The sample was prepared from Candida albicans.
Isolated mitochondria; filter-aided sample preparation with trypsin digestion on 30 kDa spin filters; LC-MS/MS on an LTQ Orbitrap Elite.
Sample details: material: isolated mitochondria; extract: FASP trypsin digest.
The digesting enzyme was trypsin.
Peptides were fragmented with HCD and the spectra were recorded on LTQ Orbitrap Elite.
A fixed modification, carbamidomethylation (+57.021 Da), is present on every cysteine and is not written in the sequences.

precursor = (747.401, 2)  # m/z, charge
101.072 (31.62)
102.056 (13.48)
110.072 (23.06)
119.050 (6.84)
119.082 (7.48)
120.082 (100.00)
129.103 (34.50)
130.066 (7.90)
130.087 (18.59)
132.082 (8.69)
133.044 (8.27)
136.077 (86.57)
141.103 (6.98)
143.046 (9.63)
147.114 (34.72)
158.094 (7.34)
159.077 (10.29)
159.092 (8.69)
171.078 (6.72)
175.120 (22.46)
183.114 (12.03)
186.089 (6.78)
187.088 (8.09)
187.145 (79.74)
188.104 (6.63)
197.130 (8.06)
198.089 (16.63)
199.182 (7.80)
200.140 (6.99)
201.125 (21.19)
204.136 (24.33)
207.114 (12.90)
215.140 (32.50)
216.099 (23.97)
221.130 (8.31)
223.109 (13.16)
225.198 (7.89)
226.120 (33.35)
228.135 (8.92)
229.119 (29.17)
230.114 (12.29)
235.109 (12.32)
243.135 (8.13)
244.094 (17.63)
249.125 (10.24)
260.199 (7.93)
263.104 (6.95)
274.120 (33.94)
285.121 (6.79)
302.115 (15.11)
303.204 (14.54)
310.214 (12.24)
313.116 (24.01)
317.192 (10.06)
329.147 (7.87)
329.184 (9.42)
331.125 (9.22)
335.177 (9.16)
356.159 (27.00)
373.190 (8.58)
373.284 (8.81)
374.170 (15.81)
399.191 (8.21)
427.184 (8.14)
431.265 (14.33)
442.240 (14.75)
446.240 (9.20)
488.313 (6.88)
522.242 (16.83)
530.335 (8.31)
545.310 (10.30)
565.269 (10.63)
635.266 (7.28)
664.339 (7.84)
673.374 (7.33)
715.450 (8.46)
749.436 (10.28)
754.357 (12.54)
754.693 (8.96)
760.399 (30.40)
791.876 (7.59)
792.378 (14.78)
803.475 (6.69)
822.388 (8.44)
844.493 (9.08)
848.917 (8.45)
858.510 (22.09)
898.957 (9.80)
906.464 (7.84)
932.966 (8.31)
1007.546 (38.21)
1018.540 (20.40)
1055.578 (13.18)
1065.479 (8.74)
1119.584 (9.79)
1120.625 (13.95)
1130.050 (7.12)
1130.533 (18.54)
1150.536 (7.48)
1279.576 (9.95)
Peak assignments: 147.11 -> y1 | 260.20 -> y2 | 373.28 -> y3 | 488.31 -> y4 | 844.49 -> y7 | 1007.55 -> y8 | 1120.63 -> y9 | 159.08 -> b2 | 374.17 -> b4 | 129.10 -> y1-H2O | 130.09 -> y1-NH3 | 356.16 -> b4-H2O | 102.06 -> imm(E) | 136.08 -> imm(Y)
Ranked matches:
1. ASNTIYENLDLIK (secure, 99%)
Formula: C66H108N16O23; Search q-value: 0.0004; Protein match: NADH dehydrogenase [ubiquinone] iron-sulfur protein 5 (CAALFM_C303340CA, A0A1D8PJR3); Protein's organism: Candida albicans; Order not fixed by the main ion series: A1-S2, N3-T4, E7-L9
Further peaks fit a co-eluting peptide: TLEDELEVTEGMK, 2+, precursor 747.36. Ions: 215.14 -> b2 | 335.18 -> y3 | 565.27 -> y5 | 664.34 -> y6 | 906.46 -> y8 | 1150.54 -> y10 | 1279.58 -> y11